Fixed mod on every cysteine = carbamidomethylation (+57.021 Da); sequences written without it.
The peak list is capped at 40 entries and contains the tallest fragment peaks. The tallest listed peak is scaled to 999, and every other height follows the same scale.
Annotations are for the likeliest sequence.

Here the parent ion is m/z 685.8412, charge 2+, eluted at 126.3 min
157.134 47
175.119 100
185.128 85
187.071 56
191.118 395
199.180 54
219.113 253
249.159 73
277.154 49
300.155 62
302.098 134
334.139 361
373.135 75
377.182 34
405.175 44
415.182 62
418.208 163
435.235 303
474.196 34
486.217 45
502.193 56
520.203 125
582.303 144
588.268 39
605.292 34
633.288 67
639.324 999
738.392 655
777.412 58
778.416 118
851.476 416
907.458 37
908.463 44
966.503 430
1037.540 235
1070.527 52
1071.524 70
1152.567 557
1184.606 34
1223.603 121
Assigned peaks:
y_1 175.119
internal-AD 187.071
a_2 191.118
b_2 219.113
internal-ADL 300.155
internal-DAD 302.098
b_3 334.139
internal-ADAD 373.135
a_4 377.182
b_4 405.175
internal-DADL 415.182
y_3-NH3 418.208
y_3 435.235
b_5-H2O 502.193
b_5 520.203
y_4 582.303
a_6 605.292
b_6 633.288
y_5 639.324
y_6 738.392
y_7 851.476
y_8 966.503
y_9 1037.540
y_10 1152.567
y_11 1223.603
Ranking:
1. FADADLVGFPYR (99%)
Calculated mass: 1369.6667 Da
Matched intensity: 88%
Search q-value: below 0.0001
Protein match: Proline--tRNA ligase (proS, O66690)
Location: 516-527

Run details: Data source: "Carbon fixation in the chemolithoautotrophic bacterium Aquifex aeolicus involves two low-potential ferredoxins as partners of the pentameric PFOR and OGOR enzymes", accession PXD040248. The biological material was derived from Aquifex aeolicus. Proteolytic enzyme: trypsin. The measurements used Q Exactive as the mass spectrometer and HCD for fragmentation.